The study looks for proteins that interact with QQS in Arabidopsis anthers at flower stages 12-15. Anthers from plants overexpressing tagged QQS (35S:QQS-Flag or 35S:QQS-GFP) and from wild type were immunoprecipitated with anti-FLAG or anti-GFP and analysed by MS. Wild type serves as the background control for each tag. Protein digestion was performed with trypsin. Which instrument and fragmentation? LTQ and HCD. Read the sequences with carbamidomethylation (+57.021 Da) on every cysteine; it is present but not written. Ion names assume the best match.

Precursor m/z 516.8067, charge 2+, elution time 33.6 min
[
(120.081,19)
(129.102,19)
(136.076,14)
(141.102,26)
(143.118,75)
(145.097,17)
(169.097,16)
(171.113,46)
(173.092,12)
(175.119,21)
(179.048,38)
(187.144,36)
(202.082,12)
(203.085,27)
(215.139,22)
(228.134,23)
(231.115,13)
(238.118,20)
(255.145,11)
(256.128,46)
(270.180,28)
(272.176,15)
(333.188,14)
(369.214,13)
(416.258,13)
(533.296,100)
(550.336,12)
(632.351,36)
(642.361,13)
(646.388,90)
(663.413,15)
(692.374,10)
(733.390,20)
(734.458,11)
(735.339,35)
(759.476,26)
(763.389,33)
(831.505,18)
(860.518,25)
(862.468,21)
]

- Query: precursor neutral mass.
  1031.599 Da, i.e. (m/z − 1.00728) × 2.

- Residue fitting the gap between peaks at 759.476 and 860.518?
  Here the gap is 101.042, a match for threonine (T) with its residue mass of 101.048.

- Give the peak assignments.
  646.388  y6
256.128  b3-H2O
759.476  y7
860.518  y8
175.119  y1
145.097  a2
333.188  y3
369.214  b4-H2O
173.092  b2

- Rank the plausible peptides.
  ATTILSLASR
P(correct): 0.99

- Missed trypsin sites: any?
  None present.

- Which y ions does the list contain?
  y1, y3, y6, y7 and y8.